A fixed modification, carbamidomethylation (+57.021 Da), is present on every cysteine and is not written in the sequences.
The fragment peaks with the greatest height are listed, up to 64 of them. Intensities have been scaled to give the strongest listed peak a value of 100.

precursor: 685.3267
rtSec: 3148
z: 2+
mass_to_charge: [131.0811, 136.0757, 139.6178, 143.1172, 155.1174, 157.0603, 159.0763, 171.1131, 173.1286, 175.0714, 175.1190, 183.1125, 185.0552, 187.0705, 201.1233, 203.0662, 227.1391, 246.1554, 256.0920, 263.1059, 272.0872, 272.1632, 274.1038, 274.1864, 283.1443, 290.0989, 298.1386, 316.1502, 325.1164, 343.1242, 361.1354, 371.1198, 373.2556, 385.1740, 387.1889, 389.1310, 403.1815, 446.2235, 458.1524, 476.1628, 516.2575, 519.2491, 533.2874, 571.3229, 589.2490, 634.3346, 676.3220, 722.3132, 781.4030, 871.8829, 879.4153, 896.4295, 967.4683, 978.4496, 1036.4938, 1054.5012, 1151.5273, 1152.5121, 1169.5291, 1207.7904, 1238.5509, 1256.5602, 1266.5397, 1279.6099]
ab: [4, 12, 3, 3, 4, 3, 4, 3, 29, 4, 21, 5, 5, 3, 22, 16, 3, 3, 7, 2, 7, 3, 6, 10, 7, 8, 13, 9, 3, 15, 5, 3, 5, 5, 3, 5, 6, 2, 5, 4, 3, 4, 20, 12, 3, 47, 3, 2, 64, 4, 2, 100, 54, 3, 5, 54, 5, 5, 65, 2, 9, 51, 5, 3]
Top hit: LSDSADFTCVVR
Est. probability: 99%
Calculated mass: 1368.6344 Da
Share of listed intensity explained: 84%
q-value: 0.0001
Source protein: Immunoglobulin superfamily member 10 (Igsf10, Q3V1M1)
Position in protein: 2276-2287
Species: Mus musculus
Precursor neutral mass: 1368.639 Da
Order not shown by the fragments: none
Matched peaks:
131.08 → int SA-CO
159.08 → int SA
173.13 → a2
175.07 → int SD-CO
175.12 → y1
183.11 → b2-H2O
185.06 → int SD-H2O
187.07 → int AD
201.12 → b2
203.07 → int SD
256.09 → int DSA-H2O
272.09 → int SDS-H2O
274.10 → int DSA
274.19 → y2
290.10 → int SDS
298.14 → b3-H2O
316.15 → b3
361.14 → int SDSA
373.26 → y3
385.17 → b4-H2O
389.13 → int DSAD
403.18 → b4
516.26 → y4-NH3
533.29 → y4
589.25 → b6
634.33 → y5
676.32 → prec-H2O²⁺
781.40 → y6
896.43 → y7
967.47 → y8
1036.49 → y9-H2O
1054.50 → y9
1169.53 → y10
1238.55 → y11-H2O
1256.56 → y11

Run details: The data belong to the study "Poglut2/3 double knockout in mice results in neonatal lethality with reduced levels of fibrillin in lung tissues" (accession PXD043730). Derived from Mus musculus. Protease for the digest: trypsin. Instrument = Q Exactive; fragmentation = HCD.